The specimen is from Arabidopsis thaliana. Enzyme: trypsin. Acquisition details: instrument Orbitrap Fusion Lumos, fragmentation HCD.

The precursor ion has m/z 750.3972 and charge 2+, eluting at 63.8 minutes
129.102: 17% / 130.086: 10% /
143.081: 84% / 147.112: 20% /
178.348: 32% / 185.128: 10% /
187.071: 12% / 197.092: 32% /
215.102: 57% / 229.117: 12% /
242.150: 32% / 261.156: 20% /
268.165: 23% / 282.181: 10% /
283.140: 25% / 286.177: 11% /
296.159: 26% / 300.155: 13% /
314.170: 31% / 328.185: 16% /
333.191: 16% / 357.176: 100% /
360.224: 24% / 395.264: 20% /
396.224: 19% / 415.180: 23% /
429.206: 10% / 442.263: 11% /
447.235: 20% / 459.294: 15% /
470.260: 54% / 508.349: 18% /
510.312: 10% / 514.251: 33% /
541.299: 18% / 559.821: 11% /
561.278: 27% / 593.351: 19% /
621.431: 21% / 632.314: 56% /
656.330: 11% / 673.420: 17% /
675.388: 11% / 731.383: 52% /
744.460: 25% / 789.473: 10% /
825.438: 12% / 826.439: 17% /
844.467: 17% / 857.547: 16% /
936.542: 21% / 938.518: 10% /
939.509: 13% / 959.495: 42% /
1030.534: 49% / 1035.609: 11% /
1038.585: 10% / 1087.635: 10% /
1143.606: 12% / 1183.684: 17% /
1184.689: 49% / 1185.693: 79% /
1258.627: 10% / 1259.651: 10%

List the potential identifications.
[Carbamyl]-VVDLADIVANNWK (confidence 90%)

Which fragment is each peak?
129.102  y1-H2O
130.086  y1-NH3
143.081  b1
147.112  y1
185.128  int(LA)
187.071  int(AD)
215.102  int(VD)
229.117  int(DL)
242.150  b2
300.155  int(DLA)
328.185  int(VDL)
333.191  y2
357.176  b3
415.180  int(DLAD)
442.263  a4
447.235  y3
470.260  b4
541.299  b5
561.278  y4
632.314  y5
656.330  b6
731.383  y6
844.467  y7
939.509  b9
959.495  y8
1030.534  y9
1143.606  y10
1258.627  y11

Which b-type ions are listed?
b1, b2, b3, b4, b5, b6 and b9.